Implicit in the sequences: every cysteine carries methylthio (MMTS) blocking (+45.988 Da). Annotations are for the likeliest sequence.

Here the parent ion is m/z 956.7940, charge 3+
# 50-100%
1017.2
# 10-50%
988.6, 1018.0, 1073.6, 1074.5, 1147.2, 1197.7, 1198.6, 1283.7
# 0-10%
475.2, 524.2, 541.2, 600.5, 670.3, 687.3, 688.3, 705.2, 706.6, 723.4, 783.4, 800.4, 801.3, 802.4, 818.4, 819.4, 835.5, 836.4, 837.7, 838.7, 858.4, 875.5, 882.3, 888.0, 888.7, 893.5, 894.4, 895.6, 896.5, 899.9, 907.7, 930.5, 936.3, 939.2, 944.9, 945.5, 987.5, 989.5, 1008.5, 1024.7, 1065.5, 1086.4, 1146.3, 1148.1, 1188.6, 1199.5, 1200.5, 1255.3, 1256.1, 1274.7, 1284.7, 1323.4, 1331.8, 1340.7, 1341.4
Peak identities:
524.2	y4
987.5	y8
988.6	y17++
1017.2	y18++ +G
1073.6	y19++ +L
1147.2	y20++ +F
1197.7	y21++ +T
1255.3	y22++ +D
1283.7	y23++ +G
1340.7	y24++ +N
894.4	y24+++
723.4	b7
836.4	b8 +L
893.5	b9 +G
1341.4	b13
705.2	b7-H2O
818.4	b8-H2O
Rank 1: STNGDTFLGGEDFDNVLVNHLVTEFK
Confidence: confident
PTMs: none
Monoisotopic mass: 2867.3614 Da
Backbone bonds with an ion: 11 of 25
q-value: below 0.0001
Observed mass: 2867.360 Da
Order not fixed by the main ion series: S1-T2, G10-F13, D14-V18, N19-V22, T23-K26

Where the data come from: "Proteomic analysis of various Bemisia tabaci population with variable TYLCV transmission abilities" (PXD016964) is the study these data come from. The sample comes from Bemisia tabaci. The peptides result from digestion with trypsin. The experiment used LTQ Orbitrap Velos as its mass spectrometer. Fragment m/z values are accurate only to about 0.5.